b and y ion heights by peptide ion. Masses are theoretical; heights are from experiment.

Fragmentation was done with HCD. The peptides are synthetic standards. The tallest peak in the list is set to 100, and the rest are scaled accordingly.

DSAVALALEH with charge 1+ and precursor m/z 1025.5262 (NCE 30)
156.0768,76 <y1>;
274.1034,14 <b3>;
285.1194,44 <y2>;
373.1718,38 <b4>;
398.2034,57 <y3>;
444.2089,83 <b5>;
469.2405,64 <y4>;
557.2930,58 <b6>;
582.3246,26 <y5>;
628.3301,100 <b7>;
653.3617,23 <y6>;
741.4141,17 <b8>;
870.4567,12 <b9>;
910.4993,8 <y9>

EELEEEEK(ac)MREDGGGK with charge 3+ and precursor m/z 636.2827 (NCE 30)
147.1128,4 <y1>;
204.1343,4 <y2>;
259.0925,25 <b2>;
261.1557,2 <y3>;
318.1772,19 <y4>;
359.6776,3 <y7^2+>;
372.1765,6 <b3>;
425.1978,5 <y8^2+>;
433.2041,3 <y5>;
501.2191,1 <b4>;
510.2506,13 <y9^2+>;
562.2467,2 <y6>;
574.7719,24 <y10^2+>;
639.2932,47 <y11^2+>;
703.8145,100 <y12^2+>;
718.3478,3 <y7>;
768.3358,80 <y13^2+>;
824.8778,57 <y14^2+>;
849.3883,4 <y8>;
889.3991,4 <y15^2+>;
1019.4938,4 <y9>;
1148.5365,3 <y10>;
1277.5791,1 <y11>

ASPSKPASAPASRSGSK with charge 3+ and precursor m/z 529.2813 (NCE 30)
147.1128,2 <y1>;
159.0764,26 <b2>;
256.1292,4 <b3>;
311.1694,4 <y6^2+>;
320.1767,8 <b7^2+>;
395.2143,51 <y8^2+>;
430.7329,4 <y9^2+>;
471.2562,4 <b5>;
474.2489,2 <y10^2+>;
509.7674,2 <y11^2+>;
558.2938,65 <y12^2+>;
568.3090,4 <b6>;
621.3315,8 <y6>;
622.3413,16 <y13^2+>;
639.3461,14 <b7>;
665.8573,20 <y14^2+>;
692.3686,8 <y7>;
714.3837,100 <y15^2+>;
720.3655,2 <b16^2+>;
726.3781,4 <b8>;
789.4213,35 <y8>;
797.4152,8 <b9>;
860.4584,4 <y9>;
947.4905,4 <y10>;
1115.5803,16 <y12>

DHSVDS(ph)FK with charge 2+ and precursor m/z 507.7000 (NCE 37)
147.1128,43 <y1>;
253.0931,100 <b2>;
294.1812,9 <y2>;
340.1252,17 <b3>;
439.1936,6 <b4>;
554.2205,5 <b5>;
762.3069,2 <y6>

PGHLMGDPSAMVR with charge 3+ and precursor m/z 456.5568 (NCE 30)
155.0815,3 <b2>;
175.1190,32 <y1>;
203.1176,6 <y3^2+>;
268.6361,2 <b5^2+>;
274.1874,17 <y2>;
292.1404,41 <b3>;
297.1469,2 <b6^2+>;
330.6785,59 <y6^2+>;
354.6603,51 <b7^2+>;
403.1867,3 <b8^2+>;
405.2245,80 <b4>;
476.2650,75 <y4>;
536.2650,13 <b5>;
563.2970,100 <y5>;
593.2864,14 <b6>;
660.3497,83 <y6>;
708.3134,55 <b7>;
832.3982,4 <y8>;
892.3982,3 <b9>

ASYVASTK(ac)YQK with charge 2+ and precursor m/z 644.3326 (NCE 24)
147.1128,9 <y1>;
159.0764,3 <b2>;
275.1714,4 <y2>;
322.1397,29 <b3>;
421.2082,22 <b4>;
438.2347,11 <y3>;
483.7664,4 <y8^2+>;
492.2453,11 <b5>;
565.2980,13 <y9^2+>;
579.2773,1 <b6>;
608.3402,9 <y4>;
709.3879,15 <y5>;
796.4199,53 <y6>;
850.4305,4 <b8>;
867.4570,100 <y7>;
966.5255,29 <y8>;
1013.4938,3 <b9>;
1129.5887,5 <y9>;
1141.5524,1 <b10>

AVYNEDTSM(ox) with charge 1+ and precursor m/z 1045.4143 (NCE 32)
166.0532,76 <y1>;
171.1128,33 <b2>;
253.0853,100 <y2>;
334.1761,34 <b3>;
354.1329,46 <y3>;
448.2191,22 <b4>;
469.1599,25 <y4>;
577.2617,44 <b5>;
598.2025,9 <y5>;
692.2886,18 <b6>;
712.2454,11 <y6>;
793.3363,11 <b7>;
875.3087,15 <y7>

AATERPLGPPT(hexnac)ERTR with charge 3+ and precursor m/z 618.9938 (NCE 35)
143.0815,22 <b2>;
175.1190,22 <y1>;
216.6375,8 <y3^2+>;
244.1292,8 <b3>;
276.1666,4 <y2>;
398.7192,3 <b8^2+>;
432.2677,3 <y3>;
529.2729,24 <b5>;
530.2751,15 <y7^2+>;
558.7858,9 <y8^2+>;
615.3279,3 <y9^2+>;
663.8542,74 <y10^2+>;
739.4097,13 <b7>;
796.4312,100 <b8>;
806.4261,4 <y12^2+>;
840.9312,3 <b14^2+>;
856.9500,8 <y13^2+>;
962.4902,7 <y6>

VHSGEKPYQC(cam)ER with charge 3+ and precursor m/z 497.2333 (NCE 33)
175.1190,14 <y1>;
237.1346,66 <b2>;
304.1616,2 <y2>;
324.1666,5 <b3>;
368.1928,2 <b7^2+>;
426.6871,21 <y6^2+>;
449.7245,2 <b8^2+>;
490.7346,17 <y7^2+>;
510.2307,3 <b5>;
555.2559,2 <y8^2+>;
583.7666,14 <y9^2+>;
592.2508,19 <y4>;
627.2826,100 <y10^2+>;
638.3256,2 <b6>;
695.8121,7 <y11^2+>;
755.3141,20 <y5>;
852.3669,100 <y6>;
980.4619,4 <y7>

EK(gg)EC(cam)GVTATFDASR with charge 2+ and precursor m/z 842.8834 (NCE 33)
175.1190,11 <y1>;
262.1510,8 <y2>;
333.1881,45 <y3>;
372.1878,16 <b2>;
448.2150,17 <y4>;
501.2303,17 <b3>;
595.2834,17 <y5>;
696.3311,29 <y6>;
767.3682,37 <y7>;
868.4159,100 <y8>;
967.4843,20 <y9>;
1024.5059,69 <y10>;
1184.5365,74 <y11>;
1313.5791,69 <y12>

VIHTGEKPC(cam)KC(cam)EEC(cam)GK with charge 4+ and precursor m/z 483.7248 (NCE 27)
204.1343,1 <y2>;
213.1598,6 <b2>;
350.2187,6 <b3>;
364.1649,3 <y3>;
389.8246,6 <y9^3+>;
391.6440,1 <y6^2+>;
451.2664,1 <b4>;
493.2075,2 <y4>;
494.5442,5 <y12^3+>;
528.2268,24 <y13^3+>;
535.7068,2 <y8^2+>;
573.9131,100 <y14^3+>;
575.8055,1 <b10^2+>;
584.2332,20 <y9^2+>;
611.6078,15 <y15^3+>;
622.2501,2 <y5>;
637.3304,3 <b6>;
648.2807,2 <y10^2+>;
741.3127,6 <y12^2+>;
782.2808,2 <y6>;
791.8365,11 <y13^2+>

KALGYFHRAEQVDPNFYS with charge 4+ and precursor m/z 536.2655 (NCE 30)
106.0499,21 <y1>;
269.1132,19 <y2>;
434.5632,5 <b11^3+>;
505.9283,44 <b13^3+>;
533.3082,2 <b5>;
538.2792,10 <b14^3+>;
576.2935,13 <b15^3+>;
587.3118,3 <b10^2+>;
625.3163,11 <b16^3+>;
651.3411,13 <b11^2+>;
680.3766,2 <b6>;
700.8753,14 <b12^2+>;
758.3888,100 <b13^2+>;
806.9152,10 <b14^2+>;
863.9366,95 <b15^2+>;
937.4708,8 <b16^2+>

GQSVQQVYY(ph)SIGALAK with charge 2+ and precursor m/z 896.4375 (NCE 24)
147.1128,6 <y1>;
186.0873,15 <b2>;
218.1499,17 <y2>;
273.1194,16 <b3>;
331.2340,19 <y3>;
372.1878,12 <b4>;
402.2711,8 <y4>;
459.2926,31 <y5>;
500.2463,16 <b5>;
533.2545,2 <y9^2+>;
572.3766,7 <y6>;
582.7886,1 <y10^2+>;
628.3049,18 <b6>;
646.8179,3 <y11^2+>;
659.4086,19 <y7>;
710.8472,36 <y12^2+>;
727.3734,26 <b7>;
760.3815,14 <y13^2+>;
803.8975,26 <y14^2+>;
867.9268,3 <y15^2+>;
890.4366,7 <b8>;
902.4383,35 <y8>;
1065.5016,100 <y9>;
1133.4663,6 <b9>;
1164.5701,63 <y10>;
1220.4983,3 <b10>;
1292.6287,30 <y11>;
1333.5824,5 <b11>;
1390.6039,1 <b12>;
1420.6873,15 <y12>;
1461.6410,6 <b13>;
1519.7556,4 <y13>;
1574.7251,3 <b14>;
1606.7876,5 <y14>

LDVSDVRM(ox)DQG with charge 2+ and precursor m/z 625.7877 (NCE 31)
204.0979,7 <y2>;
229.1183,100 <b2>;
319.1248,1 <y3>;
328.1867,19 <b3>;
415.2187,8 <b4>;
462.1980,1 <y8^2+>;
466.1602,2 <y4>;
511.7322,8 <y9^2+>;
524.2424,3 <b9^2+>;
530.2457,8 <b5>;
622.2614,23 <y5>;
629.3141,2 <b6>;
721.3298,45 <y6>;
785.4152,6 <b7>;
836.3567,34 <y7>;
923.3887,89 <y8>;
932.4506,2 <b8>;
1022.4572,34 <y9>;
1047.4775,7 <b9>;
1137.4841,23 <y10>